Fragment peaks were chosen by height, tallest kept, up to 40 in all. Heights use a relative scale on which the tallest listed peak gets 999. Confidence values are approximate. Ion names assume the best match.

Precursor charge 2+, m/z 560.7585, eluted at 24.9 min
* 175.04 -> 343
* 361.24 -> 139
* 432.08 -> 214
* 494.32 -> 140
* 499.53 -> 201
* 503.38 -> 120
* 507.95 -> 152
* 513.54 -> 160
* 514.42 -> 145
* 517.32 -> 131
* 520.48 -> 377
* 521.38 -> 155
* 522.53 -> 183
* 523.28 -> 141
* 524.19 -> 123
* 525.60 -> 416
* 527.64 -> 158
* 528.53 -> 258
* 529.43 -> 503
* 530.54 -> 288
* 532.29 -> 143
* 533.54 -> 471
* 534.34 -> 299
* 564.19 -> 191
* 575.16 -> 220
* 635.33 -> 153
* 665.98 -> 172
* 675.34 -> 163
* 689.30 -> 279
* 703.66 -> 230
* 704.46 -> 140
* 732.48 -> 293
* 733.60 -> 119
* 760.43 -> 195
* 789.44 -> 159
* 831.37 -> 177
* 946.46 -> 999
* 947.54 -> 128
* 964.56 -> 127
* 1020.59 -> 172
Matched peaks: -
Best match: unknown
Measured neutral mass: 1119.502 Da

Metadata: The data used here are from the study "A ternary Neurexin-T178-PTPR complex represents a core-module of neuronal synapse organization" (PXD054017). The study covers Mus musculus and Rattus norvegicus. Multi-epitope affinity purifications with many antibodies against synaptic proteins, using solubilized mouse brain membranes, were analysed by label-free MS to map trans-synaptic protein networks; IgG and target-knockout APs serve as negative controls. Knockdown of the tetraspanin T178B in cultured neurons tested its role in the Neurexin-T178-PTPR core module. Conditions of this sample: material: brain membrane fraction; treatment: affinity purification with anti-GBRG2; method: Orbitrap Elite, CID top10. Peptides were generated by digestion with trypsin. Precursors were fragmented using CID. Fragment masses are of low resolution, good to about 0.5 m/z.